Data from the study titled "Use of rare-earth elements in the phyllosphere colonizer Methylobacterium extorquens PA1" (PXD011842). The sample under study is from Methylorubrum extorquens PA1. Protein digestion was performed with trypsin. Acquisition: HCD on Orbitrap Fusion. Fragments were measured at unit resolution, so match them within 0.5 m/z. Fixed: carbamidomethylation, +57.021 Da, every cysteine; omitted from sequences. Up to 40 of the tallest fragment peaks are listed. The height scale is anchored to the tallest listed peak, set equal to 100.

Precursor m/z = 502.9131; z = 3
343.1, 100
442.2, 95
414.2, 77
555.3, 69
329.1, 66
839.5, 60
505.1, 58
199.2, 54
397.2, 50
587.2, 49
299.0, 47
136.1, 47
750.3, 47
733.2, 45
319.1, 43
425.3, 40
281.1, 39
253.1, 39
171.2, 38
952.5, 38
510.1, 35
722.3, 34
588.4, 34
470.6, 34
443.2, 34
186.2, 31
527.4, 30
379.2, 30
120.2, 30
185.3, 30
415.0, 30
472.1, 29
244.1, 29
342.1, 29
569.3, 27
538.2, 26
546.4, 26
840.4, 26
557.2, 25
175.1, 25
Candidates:
1. LDNVLLGNYHDYA | 99%
Mods: none; Elemental formula: C68H99N17O22; Monoisotopic mass: 1505.7151 Da
Matched peaks: 136.1 imm. Y; 253.1 y2; 343.1 b3; 442.2 b4; 443.2 b4 iso1; 505.1 y4; 538.2 b5-17; 555.3 b5; 839.5 b8; 840.4 b8 iso1; 952.5 y8